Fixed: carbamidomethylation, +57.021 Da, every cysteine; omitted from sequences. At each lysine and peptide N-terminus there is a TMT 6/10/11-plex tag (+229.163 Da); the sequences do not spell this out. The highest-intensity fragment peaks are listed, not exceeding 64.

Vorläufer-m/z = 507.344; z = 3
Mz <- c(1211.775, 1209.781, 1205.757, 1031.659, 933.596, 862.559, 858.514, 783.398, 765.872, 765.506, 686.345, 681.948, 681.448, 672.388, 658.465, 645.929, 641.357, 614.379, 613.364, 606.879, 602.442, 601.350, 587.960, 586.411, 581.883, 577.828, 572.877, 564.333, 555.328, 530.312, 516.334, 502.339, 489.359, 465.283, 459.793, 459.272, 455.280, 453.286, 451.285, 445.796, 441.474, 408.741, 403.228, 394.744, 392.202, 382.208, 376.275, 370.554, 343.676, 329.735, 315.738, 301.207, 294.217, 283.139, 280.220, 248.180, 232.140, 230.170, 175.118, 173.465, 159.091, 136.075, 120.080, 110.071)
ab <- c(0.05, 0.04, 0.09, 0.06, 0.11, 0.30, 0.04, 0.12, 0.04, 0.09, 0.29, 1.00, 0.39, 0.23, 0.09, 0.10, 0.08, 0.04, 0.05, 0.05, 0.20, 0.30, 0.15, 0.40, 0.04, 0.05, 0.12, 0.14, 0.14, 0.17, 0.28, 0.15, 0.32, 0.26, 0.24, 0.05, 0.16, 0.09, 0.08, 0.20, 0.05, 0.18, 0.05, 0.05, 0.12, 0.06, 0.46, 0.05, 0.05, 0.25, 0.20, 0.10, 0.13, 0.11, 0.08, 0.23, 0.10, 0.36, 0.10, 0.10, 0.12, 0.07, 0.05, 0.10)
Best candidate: KAPYLIK
Posterior probability: 99%
Intensity explained: 31%
Protein's organism: Chaetomium thermophilum
Neutral mass: 1519.010 Da
Residues whose order the peaks leave open: none
Interpreted peaks:
376.275	y1+
230.170	intact tag
489.359	y2+
862.559	y5+
516.334	b5++
329.735	b2++
459.793	b4++
602.442	y3+
294.217	b1++
572.877	b6++
933.596	y6+
765.506	y4+
658.465	b2+
136.075	Y immonium
1031.659	b5+

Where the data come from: The material is from Thermochaetoides thermophila. Enzyme: trypsin. MS/MS on Q Exactive Plus, fragmentation by HCD.